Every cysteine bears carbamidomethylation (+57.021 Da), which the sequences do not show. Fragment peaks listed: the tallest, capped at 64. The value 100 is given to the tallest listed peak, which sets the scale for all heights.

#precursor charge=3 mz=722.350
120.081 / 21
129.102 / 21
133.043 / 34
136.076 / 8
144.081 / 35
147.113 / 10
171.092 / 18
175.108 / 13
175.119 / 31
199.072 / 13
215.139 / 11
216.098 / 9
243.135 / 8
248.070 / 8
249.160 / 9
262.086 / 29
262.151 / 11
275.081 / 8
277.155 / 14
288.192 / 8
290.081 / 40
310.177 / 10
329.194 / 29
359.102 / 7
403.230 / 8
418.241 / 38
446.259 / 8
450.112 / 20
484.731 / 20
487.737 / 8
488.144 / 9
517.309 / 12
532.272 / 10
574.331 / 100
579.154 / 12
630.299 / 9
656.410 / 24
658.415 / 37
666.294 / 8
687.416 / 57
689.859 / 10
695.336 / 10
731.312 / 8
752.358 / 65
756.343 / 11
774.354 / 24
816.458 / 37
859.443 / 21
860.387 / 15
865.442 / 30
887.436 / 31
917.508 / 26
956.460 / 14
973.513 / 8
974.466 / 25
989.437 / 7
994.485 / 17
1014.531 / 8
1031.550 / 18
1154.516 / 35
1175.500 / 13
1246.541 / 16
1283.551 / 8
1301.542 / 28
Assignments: 120.08 (imm. F); 133.04 (imm. C(cam)); 175.12 (y1); 262.15 (y2); 418.24 (y4); 487.74 (b10++); 517.31 (y5); 574.33 (y6); 630.30 (b6); 666.29 (b13-H2O++); 687.42 (y7); 731.31 (b14-NH3++); 756.34 (b8-H2O); 774.35 (b8); 816.46 (y8); 859.44 (a9); 887.44 (b9); 917.51 (y9); 956.46 (b10-H2O); 974.47 (b10); 1014.53 (y10-NH3); 1031.55 (y10)
Suggested sequence: FGPRGDGSLSCNTEIGVGVSR, 99%
Modified residues: only the fixed ones; Calculated mass: 2164.0331 Da; Matched intensity: 43%; Cleavages seen: 13 of 20; Protein's organism: Homo sapiens; Order taken from the database: F1-D6, G7-S8, G18-V19

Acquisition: Sample: Homo sapiens. Sample details: clinical group: histologically normal; time: fetal; material: heart; extract: basic reversed-phase peptide fractionation; method: basic reversed-phase fractionation, LTQ Orbitrap Elite; fraction: 01. Protease used: trypsin. Note that fragmentation was by HCD.